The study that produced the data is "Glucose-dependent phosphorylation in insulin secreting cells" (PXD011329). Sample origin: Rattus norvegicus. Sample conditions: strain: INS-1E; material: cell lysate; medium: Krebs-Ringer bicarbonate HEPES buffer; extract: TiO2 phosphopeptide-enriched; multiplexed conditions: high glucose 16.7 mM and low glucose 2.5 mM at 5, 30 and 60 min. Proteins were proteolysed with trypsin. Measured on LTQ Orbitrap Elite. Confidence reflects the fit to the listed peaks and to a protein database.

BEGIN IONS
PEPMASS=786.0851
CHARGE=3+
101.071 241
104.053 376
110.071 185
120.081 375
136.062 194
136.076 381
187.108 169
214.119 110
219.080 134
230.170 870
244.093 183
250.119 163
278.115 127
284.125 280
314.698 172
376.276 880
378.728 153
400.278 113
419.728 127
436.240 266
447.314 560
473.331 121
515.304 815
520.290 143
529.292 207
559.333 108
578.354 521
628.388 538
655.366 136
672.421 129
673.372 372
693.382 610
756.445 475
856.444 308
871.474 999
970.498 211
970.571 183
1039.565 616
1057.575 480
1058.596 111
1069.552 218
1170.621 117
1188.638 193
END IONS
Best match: (+229.16)-GIDIQDVSMVVNYDMAK(+229.16)
Confidence in the match: 99%
Modified residues: a TMT 6/10/11-plex tag on the N-terminus and a TMT 6/10/11-plex tag on K17 | Precursor error: +4.9 ppm | Explained intensity: 72% | Cleavages seen: 12 of 16 | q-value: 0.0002 | Protein match: Probable ATP-dependent RNA helicase DDX23 (Ddx23, A6KC96) | Position in protein: 726-742 | Organism: Rattus norvegicus | Residues the ladder does not order: G1-I2, V7-S8, M9-V10, V11-N12
Peak annotations: 101.071 [Q immonium], 104.053 [M immonium], 136.076 [Y immonium], 187.108 [internal VS], 214.119 [internal VN], 219.080 [internal SM], 230.170 [cleaved tag], 244.093 [internal QD], 250.119 [internal NY-CO], 278.115 [internal NY], 376.276 [y1], 400.278 [b2], 447.314 [y2], 515.304 [b3], 578.354 [y3], 628.388 [b4], 693.382 [y4], 756.445 [b5], 856.444 [y5], 871.474 [b6], 1039.565 [b8-H2O], 1057.575 [b8], 1069.552 [y7]